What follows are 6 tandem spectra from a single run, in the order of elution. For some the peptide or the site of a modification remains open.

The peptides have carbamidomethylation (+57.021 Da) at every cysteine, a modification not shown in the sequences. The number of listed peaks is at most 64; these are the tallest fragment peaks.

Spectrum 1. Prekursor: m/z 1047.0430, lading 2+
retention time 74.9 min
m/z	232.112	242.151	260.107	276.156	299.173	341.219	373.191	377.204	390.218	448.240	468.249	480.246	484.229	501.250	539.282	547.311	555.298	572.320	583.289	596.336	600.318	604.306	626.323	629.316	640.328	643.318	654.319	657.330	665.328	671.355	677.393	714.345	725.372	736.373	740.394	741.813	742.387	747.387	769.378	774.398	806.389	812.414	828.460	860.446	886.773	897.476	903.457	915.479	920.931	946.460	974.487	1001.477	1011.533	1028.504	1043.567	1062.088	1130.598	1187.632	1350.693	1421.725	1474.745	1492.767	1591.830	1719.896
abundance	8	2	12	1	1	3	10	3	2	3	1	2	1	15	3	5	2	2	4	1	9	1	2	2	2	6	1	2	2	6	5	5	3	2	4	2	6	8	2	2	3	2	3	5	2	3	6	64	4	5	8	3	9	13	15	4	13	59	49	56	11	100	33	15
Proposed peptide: CVIQVAAYGSKPAAEVATEK at M+1
Confidence: 0.99
Bonds covered: 15 of 19; Order not fixed by the main ion series: C1-V2, P12-A13, A14-E15, E19-K20
Ions assigned:
  276.156 y2+
  377.204 y3+
  448.240 y4+
  547.311 y5+
  747.387 y7+
  915.479 y9+
  1043.567 y10+
  1130.598 y11+
  1187.632 y12+
  1350.693 y13+
  1421.725 y14+
  1492.767 y15+
  1591.830 y16+
  1719.896 y17+
  860.446 y17++
  260.107 b2+
  373.191 b3+
  501.250 b4+
  600.318 b5+
  671.355 b6+
  742.387 b7+
  897.476 y9-H2O+
  1474.745 y15-H2O+
  583.289 b5-NH3+
  725.372 b7-NH3+
  629.316 b12-NH3++
  232.112 a2+
  572.320 a5+
  242.151 IQ internal
  299.173 QVA internal
  341.219 VIQ internal
  468.249 PAAEV internal
  539.282 PAAEVA internal

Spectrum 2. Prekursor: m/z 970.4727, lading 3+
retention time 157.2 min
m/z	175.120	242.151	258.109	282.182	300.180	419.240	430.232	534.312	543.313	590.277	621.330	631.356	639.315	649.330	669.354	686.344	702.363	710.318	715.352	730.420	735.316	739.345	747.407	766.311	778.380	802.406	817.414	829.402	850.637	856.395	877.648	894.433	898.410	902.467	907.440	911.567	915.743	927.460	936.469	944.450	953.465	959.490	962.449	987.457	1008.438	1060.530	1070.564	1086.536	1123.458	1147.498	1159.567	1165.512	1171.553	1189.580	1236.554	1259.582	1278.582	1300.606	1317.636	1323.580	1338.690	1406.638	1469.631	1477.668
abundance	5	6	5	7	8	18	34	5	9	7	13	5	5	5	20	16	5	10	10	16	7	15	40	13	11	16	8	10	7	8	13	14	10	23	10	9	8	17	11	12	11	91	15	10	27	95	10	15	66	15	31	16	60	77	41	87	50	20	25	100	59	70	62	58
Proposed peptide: EM(ox)GFIDRDANIQALQETGGDVNAAISR at M+2
Confidence: 0.90
Bonds covered: 12 of 26; Taxon: Toxoplasma gondii; Order not fixed by the main ion series: E1-N10, G19-D20, N22-S26
Ions assigned:
  175.120 y1+
  631.356 y6+
  730.420 y7+
  902.467 y9+
  959.490 y10+
  1060.530 y11+
  1189.580 y12+
  1317.636 y13+
  1165.512 b10+
  1278.582 b11+
  1406.638 b12+
  1477.668 b13+
  739.345 b13++
  1171.553 y12-H2O+
  1300.606 y13-NH3+
  987.457 b9-CH4SO+
  1147.498 b10-H2O+
  242.151 IQ internal
  258.109 QE internal

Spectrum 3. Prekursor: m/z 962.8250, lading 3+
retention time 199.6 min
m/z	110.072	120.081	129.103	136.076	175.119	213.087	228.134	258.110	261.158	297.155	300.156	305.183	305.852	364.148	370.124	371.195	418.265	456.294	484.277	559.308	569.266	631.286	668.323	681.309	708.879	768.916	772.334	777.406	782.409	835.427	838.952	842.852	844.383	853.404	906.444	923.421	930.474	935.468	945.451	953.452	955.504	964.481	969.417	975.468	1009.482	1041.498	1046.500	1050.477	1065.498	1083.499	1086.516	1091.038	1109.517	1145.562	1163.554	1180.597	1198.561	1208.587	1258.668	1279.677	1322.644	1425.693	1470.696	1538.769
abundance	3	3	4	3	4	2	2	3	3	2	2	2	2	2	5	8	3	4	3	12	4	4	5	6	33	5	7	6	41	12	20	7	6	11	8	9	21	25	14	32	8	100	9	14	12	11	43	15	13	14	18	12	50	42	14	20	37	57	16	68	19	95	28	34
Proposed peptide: ALGELKPENVEVHFLVAACENM(ox)ISAK at M+1
Confidence: 0.50
Also possible: ALGELKPENVEVHFLVAACEN(deam)M(ox)ISAK (0.15)
Ions assigned under the best match:
  305.183 y3+
  418.265 y4+
  1322.644 y12+
  371.195 b4+
  484.277 b5+
  1279.677 b12+
  708.879 b13++
  782.409 b14++
  838.952 b15++
  129.103 y1-H2O+
  1046.500 y10-CH4SO+
  1145.562 y11-CH4SO+
  935.468 b9-NH3+
  300.156 LGE internal
  668.323 PENVEV internal
  110.072 imm H
  120.081 imm F

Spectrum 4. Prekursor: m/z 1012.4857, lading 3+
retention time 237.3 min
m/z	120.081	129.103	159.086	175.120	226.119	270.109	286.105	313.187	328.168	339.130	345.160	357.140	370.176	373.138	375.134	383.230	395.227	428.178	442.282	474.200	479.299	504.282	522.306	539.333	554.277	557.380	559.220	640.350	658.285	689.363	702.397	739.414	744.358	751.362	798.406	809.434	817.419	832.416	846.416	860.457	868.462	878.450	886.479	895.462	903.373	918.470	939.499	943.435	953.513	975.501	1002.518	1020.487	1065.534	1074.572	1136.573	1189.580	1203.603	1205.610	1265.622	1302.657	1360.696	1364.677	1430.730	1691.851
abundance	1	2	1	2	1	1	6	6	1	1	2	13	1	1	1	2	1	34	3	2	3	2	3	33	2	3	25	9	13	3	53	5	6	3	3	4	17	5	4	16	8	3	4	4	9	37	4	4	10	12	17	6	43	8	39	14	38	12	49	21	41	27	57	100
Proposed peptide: (+26)-SGDAAMVNMEPSKPMVVEAFTDYPPLGR
Confidence: 0.85
Bonds covered: 18 of 27; Taxon: Toxoplasma gondii; Order not fixed by the main ion series: S1-D3, N8-M9, P11-K13, P14-V16, P25-G27
Ions assigned:
  175.120 y1+
  442.282 y4+
  539.333 y5+
  702.397 y6+
  817.419 y7+
  918.470 y8+
  1065.534 y9+
  1136.573 y10+
  1265.622 y11+
  1364.677 y12+
  1691.851 y15+
  846.416 y15++
  1002.518 y18++
  1189.580 y21++
  286.105 b3+
  357.140 b4+
  428.178 b5+
  559.220 b6+
  658.285 b7+
  903.373 b9+
  522.306 y5-NH3+
  339.130 b4-H2O+
  313.187 PSK internal
  328.168 PMV internal
  345.160 MVN internal
  375.134 NME internal
  474.200 VNME internal
  640.350 PSKPMV internal
  120.081 imm F

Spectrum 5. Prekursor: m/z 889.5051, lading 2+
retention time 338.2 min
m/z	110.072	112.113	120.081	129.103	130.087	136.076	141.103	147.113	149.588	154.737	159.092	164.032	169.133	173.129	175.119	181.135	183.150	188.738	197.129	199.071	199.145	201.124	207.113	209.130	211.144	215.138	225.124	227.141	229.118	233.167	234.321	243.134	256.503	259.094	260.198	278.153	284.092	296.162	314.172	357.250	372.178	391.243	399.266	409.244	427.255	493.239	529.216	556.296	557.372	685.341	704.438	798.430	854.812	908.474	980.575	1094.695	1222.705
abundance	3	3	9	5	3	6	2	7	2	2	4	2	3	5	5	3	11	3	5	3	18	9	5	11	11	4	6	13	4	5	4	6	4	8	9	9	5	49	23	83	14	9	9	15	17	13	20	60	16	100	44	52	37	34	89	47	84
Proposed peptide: (+26)-ISSIEEIYLFSLPIK
Confidence: 0.90
Bonds covered: 11 of 14; Taxon: Toxoplasma gondii; Order not fixed by the main ion series: I1-S2, Y8-L9, S11-L12
Ions assigned:
  147.113 y1+
  260.198 y2+
  357.250 y3+
  557.372 y5+
  704.438 y6+
  980.575 y8+
  1222.705 y10+
  227.141 b2+
  314.172 b3+
  427.255 b4+
  556.296 b5+
  685.341 b6+
  798.430 b7+
  129.103 y1-H2O+
  130.087 y1-NH3+
  209.130 b2-H2O+
  296.162 b3-H2O+
  409.244 b4-H2O+
  112.113 a1+
  199.145 a2+
  173.129 SI-CO internal
  183.150 LP-CO internal
  201.124 SI internal
  211.144 LP internal
  215.138 IE-CO internal
  225.124 IE-H2O internal
  243.134 IE internal
  259.094 EE internal
  372.178 IEE internal
  120.081 imm F
  136.076 imm Y

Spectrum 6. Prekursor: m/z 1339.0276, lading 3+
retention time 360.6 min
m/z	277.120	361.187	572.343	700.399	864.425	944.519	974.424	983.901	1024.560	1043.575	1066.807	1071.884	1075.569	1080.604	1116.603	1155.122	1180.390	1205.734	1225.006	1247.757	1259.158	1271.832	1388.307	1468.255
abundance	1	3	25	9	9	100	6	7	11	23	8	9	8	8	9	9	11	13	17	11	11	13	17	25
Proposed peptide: FVNLLGDNLYPHGVTSAVDPLWQSAFEVPFGAPSLQK at M+1
Confidence: 0.55
Ions assigned:
  572.343 y5+
  700.399 y7+
  944.519 y9+
  1043.575 y10+
  361.187 b3+
  864.425 b16++
  277.120 FE internal

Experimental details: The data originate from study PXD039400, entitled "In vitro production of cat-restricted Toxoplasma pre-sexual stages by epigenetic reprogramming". Species in the dataset: Homo sapiens and Toxoplasma gondii RH. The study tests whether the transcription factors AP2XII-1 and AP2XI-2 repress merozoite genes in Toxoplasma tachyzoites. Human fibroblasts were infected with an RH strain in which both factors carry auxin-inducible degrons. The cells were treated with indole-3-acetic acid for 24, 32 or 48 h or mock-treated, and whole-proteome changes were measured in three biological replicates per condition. Recorded for this sample: strain: RH AP2XII-1 mAID / AP2XI-2 mAID; material: infected human foreskin fibroblast cells; genotype: AP2XII-1 and AP2XI-2 conditional double knockdown (auxin-inducible degron); treatment: indole-3-acetic acid (AP2 depletion); time: 48 h; medium: DMEM with 10% fetal bovine serum. The protease used was trypsin. Mass spectrometer: Q Exactive HF.